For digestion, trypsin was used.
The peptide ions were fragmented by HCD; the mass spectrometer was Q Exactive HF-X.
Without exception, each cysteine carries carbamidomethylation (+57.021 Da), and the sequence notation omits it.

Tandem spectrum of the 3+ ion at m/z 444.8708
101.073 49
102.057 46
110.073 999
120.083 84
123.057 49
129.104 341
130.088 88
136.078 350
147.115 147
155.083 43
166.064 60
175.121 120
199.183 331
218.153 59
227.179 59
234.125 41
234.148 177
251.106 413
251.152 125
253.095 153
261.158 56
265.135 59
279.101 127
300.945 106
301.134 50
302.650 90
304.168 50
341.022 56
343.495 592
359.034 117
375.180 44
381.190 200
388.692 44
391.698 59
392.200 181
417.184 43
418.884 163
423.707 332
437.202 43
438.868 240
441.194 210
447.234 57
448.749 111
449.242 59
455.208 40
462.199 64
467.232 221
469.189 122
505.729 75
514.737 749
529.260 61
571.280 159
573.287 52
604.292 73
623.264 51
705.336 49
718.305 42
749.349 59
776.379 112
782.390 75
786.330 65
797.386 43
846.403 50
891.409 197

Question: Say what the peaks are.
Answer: 147.115 = y1 +K, 261.158 = y2 +N, 392.200 = y3 +M, 529.260 = y4 +H, 265.135 = y4 2+, 749.349 = y6 +GY, 375.180 = y6 2+, 846.403 = y7 +P, 423.707 = y7 2+, 129.104 = y1-H2O, 130.088 = y1-NH3, 469.189 = b4-H2O, 623.264 = b6-H2O, 786.330 = b7-H2O, 462.199 = b8-H2O 2+, 102.057 = a1, 438.868 = prec-H2O 3+, 455.208 = int(GYHP), 110.073 = immonium H, 136.078 = immonium Y

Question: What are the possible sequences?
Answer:
* EGYHPGYHMNK [very strong, 99%]

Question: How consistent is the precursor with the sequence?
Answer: theoretical_mz=444.8645; error=+14.1 ppm.